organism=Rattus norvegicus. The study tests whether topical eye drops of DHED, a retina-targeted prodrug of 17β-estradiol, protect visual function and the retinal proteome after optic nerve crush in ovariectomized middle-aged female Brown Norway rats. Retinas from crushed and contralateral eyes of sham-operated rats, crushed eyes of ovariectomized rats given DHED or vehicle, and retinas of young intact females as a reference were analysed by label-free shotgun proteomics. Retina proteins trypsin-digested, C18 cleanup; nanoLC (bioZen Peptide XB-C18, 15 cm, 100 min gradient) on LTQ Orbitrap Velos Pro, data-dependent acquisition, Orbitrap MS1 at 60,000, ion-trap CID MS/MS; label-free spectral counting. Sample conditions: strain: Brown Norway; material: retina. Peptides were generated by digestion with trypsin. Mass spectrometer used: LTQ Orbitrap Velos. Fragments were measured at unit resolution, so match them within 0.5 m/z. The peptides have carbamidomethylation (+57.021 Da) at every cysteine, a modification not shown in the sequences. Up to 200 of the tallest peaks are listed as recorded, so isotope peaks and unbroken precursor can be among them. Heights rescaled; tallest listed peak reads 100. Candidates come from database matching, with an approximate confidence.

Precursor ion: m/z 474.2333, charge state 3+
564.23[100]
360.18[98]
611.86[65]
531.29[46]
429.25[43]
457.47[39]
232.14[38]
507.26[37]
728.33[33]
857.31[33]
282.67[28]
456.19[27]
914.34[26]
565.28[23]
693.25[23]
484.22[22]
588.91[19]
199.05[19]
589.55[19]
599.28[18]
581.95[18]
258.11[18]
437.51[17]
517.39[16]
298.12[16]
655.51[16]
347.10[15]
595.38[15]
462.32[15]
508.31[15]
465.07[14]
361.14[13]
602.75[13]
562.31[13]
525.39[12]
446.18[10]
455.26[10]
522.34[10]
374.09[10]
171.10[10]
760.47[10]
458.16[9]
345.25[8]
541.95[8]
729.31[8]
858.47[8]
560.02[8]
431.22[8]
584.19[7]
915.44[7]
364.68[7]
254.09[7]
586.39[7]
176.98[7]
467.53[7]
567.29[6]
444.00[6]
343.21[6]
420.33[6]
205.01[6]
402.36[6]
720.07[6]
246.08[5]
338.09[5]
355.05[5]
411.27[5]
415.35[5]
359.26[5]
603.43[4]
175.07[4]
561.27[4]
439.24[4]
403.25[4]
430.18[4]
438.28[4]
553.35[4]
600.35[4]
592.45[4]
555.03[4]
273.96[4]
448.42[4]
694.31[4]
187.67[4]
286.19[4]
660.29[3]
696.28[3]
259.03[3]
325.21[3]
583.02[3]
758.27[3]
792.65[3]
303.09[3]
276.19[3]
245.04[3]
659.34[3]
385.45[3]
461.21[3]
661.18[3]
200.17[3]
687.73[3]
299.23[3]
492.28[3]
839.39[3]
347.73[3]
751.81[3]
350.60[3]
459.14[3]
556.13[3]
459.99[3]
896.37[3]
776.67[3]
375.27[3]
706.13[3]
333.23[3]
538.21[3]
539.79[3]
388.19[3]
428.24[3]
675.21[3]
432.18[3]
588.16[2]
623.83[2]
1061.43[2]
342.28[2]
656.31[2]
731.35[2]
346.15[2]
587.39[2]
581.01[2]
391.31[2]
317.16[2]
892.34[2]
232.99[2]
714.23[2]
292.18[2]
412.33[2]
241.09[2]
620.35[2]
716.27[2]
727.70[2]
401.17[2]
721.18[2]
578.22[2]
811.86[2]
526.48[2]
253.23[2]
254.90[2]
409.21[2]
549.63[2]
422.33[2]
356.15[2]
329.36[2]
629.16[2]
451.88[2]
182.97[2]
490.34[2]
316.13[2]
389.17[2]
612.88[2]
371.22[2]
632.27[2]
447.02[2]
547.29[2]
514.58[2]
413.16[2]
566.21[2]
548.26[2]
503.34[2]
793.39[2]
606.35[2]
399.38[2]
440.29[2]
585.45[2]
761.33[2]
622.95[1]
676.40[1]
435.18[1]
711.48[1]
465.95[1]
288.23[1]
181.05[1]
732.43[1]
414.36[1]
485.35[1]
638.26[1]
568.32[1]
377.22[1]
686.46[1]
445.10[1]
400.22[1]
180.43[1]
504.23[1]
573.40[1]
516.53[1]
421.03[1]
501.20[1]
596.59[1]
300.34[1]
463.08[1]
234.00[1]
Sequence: VVVWDEEGFQGR - confident
Modifications: none
Chemical formula: C64H93N17O20
Calculated monoisotopic mass: 1419.6783 Da
Backbone bonds with an ion: 10 of 11
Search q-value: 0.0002
Source protein: Beta-crystallin A4 (Cryba4, P56374)
Position in protein: 14-25
Protein's organism: Rattus norvegicus
Peak labels:
171.10 a2
175.07 y1
199.05 b2
232.14 y2
282.67 y5++
298.12 b3
347.10 y6++
360.18 y3
361.14 y3 isotope
429.25 b7++
456.19 a4
457.47 b8++
484.22 b4
485.35 b4 isotope
507.26 y4
508.31 y4 isotope
522.34 b9-H2O++
531.29 b9++
562.31 y9++
564.23 y5
565.28 y5 isotope
595.38 b10++
599.28 b5
600.35 b5 isotope
602.75 y10-H2O++
611.86 y10++
693.25 y6
694.31 y6 isotope
728.33 b6
729.31 b6 isotope
857.31 b7
858.47 b7 isotope
914.34 b8
915.44 b8 isotope
1061.43 b9